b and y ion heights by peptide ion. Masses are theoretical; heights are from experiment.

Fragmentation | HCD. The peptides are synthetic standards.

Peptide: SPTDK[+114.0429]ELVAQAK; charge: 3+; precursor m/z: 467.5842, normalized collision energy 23
147.113 4 y(1)
185.092 11 b(2)
209.126 2 y(4)++
218.150 6 y(2)
258.661 13 y(5)++
286.140 2 b(3)
315.203 11 y(6)++
322.156 4 b(5)++
346.208 6 y(3)
386.677 18 b(6)++
401.167 6 b(4)
417.246 90 y(4)
443.219 36 b(7)++
492.753 13 b(8)++
500.793 6 y(8)++
516.314 100 y(5)
558.306 4 y(9)++
608.830 32 y(10)++
629.398 32 y(6)
643.305 7 b(5)
657.357 9 y(11)++
758.441 5 y(7)
772.347 24 b(6)
885.431 19 b(7)

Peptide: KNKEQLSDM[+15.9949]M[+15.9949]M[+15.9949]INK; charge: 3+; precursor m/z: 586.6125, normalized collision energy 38
147.113 51 y(1)
243.145 11 b(2)
261.156 100 y(2)
314.674 6 b(5)++
371.240 40 b(3)
374.240 29 y(3)
408.177 11 y(6)++
465.690 7 y(7)++
472.246 17 b(8)++
500.283 18 b(4)
521.275 33 y(4)
545.763 11 b(9)++
619.281 11 b(10)++
628.341 71 b(5)
668.311 31 y(5)
741.425 25 b(6)
815.346 14 y(6)
930.373 22 y(7)
943.484 15 b(8)
1017.405 31 y(8)

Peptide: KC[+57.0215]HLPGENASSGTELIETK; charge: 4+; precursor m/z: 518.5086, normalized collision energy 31
147.113 55 y(1)
245.647 6 y(4)++
248.160 80 y(2)
270.142 7 b(4)++
302.189 7 y(5)++
347.179 8 b(6)++
377.203 48 y(3)
411.700 11 b(7)++
426.192 30 b(3)
468.721 61 b(8)++
490.287 100 y(4)
504.240 75 b(9)++
539.276 72 b(4)
547.756 32 b(10)++
591.272 10 b(11)++
603.371 98 y(5)
619.783 30 b(12)++
648.311 10 y(18)+++
670.307 32 b(13)++
693.350 5 b(6)
732.414 54 y(6)
734.828 29 b(14)++
833.461 12 y(7)
936.436 4 b(8)
977.515 10 y(9)
1007.473 7 b(9)

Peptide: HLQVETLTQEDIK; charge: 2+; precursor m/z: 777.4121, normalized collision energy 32
147.113 22 y(1)
251.150 100 b(2)
260.197 31 y(2)
354.687 1 b(6)++
375.224 10 y(3)
379.209 19 b(3)
411.229 1 b(7)++
461.753 4 b(8)++
478.277 16 b(4)
504.266 10 y(4)
590.304 2 b(10)++
607.320 13 b(5)
632.325 10 y(5)
708.367 10 b(6)
733.373 19 y(6)
821.452 13 b(7)
846.457 8 y(7)
922.499 7 b(8)
947.504 15 y(8)
1050.558 3 b(9)
1076.547 21 y(9)
1175.615 24 y(10)
1179.600 3 b(10)
1294.627 20 b(11)
1303.674 43 y(11)
1407.711 4 b(12)
1416.758 15 y(12)

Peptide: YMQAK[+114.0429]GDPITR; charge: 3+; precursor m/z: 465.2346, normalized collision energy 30
175.119 8 y(1)
243.655 31 y(4)++
276.167 15 y(2)
295.111 7 b(2)
389.251 14 y(3)
397.187 1 b(6)++
423.170 8 b(3)
450.749 6 y(7)++
486.303 100 y(4)
494.207 4 b(4)
550.296 2 y(9)++
601.330 5 y(5)
615.817 2 y(10)++
658.352 27 y(6)
736.345 1 b(5)
900.490 3 y(7)
908.393 2 b(7)
971.527 3 y(8)